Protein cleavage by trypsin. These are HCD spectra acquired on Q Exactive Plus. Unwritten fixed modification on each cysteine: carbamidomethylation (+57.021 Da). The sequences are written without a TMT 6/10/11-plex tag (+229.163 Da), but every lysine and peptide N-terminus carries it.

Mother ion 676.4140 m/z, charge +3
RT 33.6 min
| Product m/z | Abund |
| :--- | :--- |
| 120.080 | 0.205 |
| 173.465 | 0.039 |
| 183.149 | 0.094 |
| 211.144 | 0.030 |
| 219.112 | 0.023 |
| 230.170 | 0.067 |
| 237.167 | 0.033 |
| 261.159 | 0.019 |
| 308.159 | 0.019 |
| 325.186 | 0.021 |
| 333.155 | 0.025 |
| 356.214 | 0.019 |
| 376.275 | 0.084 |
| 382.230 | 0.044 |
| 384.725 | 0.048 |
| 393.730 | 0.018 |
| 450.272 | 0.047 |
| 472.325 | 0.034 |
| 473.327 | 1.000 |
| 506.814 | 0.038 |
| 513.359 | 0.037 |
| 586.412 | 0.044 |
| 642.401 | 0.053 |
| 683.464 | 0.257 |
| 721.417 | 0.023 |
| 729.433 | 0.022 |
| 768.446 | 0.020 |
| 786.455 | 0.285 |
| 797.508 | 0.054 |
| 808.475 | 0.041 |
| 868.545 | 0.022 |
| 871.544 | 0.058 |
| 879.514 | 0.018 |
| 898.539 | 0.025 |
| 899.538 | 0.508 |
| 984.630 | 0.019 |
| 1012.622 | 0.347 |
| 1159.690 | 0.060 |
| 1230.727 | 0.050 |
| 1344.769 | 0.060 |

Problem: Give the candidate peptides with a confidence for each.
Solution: LGIESGLLFANPIPK (99%)

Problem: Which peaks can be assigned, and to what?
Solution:
120.08 immonium F
183.15 internal PI-CO
211.14 internal PI
219.11 internal FA
230.17 whole tag
237.17 y2++
261.16 internal LF
325.19 internal NPI
333.16 internal FAN
376.28 y1
473.33 y2
513.36 b3
586.41 y3
642.40 b4
683.46 y4
729.43 b5
768.45 b6-H2O
786.46 b6
797.51 y5
868.55 y6
871.54 a7
899.54 b7
984.63 a8
1012.62 b8
1159.69 b9
1230.73 b10
1344.77 b11